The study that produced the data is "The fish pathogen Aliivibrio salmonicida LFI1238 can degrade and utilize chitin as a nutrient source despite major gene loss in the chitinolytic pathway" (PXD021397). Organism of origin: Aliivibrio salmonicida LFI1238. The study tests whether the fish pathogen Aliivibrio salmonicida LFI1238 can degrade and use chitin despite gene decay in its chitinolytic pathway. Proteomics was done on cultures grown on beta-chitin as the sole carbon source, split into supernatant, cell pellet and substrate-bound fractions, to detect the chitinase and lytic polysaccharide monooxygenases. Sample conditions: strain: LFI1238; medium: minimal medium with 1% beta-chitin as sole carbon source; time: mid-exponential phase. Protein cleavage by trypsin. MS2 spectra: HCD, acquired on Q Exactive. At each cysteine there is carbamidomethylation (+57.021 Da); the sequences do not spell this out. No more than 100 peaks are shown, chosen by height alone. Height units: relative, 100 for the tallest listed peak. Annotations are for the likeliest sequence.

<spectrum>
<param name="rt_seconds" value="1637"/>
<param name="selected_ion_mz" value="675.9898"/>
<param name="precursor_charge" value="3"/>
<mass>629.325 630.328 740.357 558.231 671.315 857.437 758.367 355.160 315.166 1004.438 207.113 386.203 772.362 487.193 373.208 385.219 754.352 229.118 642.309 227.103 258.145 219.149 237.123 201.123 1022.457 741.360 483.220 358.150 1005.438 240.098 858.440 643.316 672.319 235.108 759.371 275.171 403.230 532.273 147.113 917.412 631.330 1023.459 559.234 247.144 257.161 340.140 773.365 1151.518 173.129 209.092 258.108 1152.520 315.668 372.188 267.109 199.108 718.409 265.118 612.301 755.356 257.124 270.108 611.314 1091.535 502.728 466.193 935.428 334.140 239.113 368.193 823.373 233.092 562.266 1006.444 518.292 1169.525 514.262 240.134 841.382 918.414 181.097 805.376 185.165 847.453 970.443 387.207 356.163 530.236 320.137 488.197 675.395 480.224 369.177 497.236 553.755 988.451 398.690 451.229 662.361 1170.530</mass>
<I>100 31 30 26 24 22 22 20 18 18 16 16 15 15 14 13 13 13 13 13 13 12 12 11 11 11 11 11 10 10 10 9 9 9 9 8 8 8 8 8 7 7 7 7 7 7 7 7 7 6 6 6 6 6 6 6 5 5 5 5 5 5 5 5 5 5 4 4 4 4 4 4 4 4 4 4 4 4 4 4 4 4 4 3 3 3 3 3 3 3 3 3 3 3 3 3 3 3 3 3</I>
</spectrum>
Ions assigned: 147.113 = y1+ | 275.171 = y2+ | 403.230 = y3+ | 532.273 = y4+ | 629.325 = y5+ | 315.166 = y5++ | 758.367 = y6+ | 857.437 = y7+ | 1091.535 = y9+ | 358.150 = b3+ | 487.193 = b4+ | 558.231 = b5+ | 671.315 = b6+ | 772.362 = b7+ | 935.428 = b8+ | 1022.457 = b9+ | 1169.525 = b10+ | 257.161 = y2-H2O+ | 258.145 = y2-NH3+ | 385.219 = y3-H2O+ | 386.203 = y3-NH3+ | 514.262 = y4-H2O+ | 611.314 = y5-H2O+ | 612.301 = y5-NH3+ | 740.357 = y6-H2O+ | 340.140 = b3-H2O+ | 754.352 = b7-H2O+ | 917.412 = b8-H2O+ | 1004.438 = b9-H2O+ | 502.728 = b9-H2O++ | 1151.518 = b10-H2O+ | 530.236 = a5+ | 643.316 = a6+ | 199.108 = int. EP-CO | 201.123 = int. VE-CO | 207.113 = int. SF-CO | 209.092 = int. EP-H2O | 219.149 = int. FV-CO | 227.103 = int. EP | 229.118 = int. VE | 235.108 = int. SF | 237.123 = int. TY-CO | 239.113 = int. HE-CO | 240.098 = int. EQ-H2O | 247.144 = int. FV | 257.124 = int. QQ | 258.108 = int. EQ | 265.118 = int. TY | 267.109 = int. HE | 355.160 = int. PEQ | 451.229 = int. HEAI | 483.220 = int. PEQQ | 497.236 = int. YSFV | 315.668 = y5++ 13C | 356.163 = int. PEQ 13C | 387.207 = y3-NH3+ 13C | 488.197 = b4+ 13C | 559.234 = b5+ 13C | 630.328 = y5+ 13C | 631.330 = y5+ 13C2 | 672.319 = b6+ 13C | 741.360 = y6-H2O+ 13C | 755.356 = b7-H2O+ 13C | 759.371 = y6+ 13C | 773.365 = b7+ 13C | 858.440 = y7+ 13C | 918.414 = b8-H2O+ 13C | 1005.438 = b9-H2O+ 13C | 1006.444 = b9-H2O+ 13C2 | 1023.459 = b9+ 13C | 1152.520 = b10-H2O+ 13C | 1170.530 = b10+ 13C
Proposed peptide: GYHEAITYSFVEPEQQK
Reliability: 0.99
Chemical formula: C92H132N22O30
Calculated mass: 2024.9480 Da
Precursor mass error: -0.2 ppm
Source protein: Phenylalanine--tRNA ligase beta subunit (pheT, B6EN07)
Order not fixed by the main ion series: G1-H3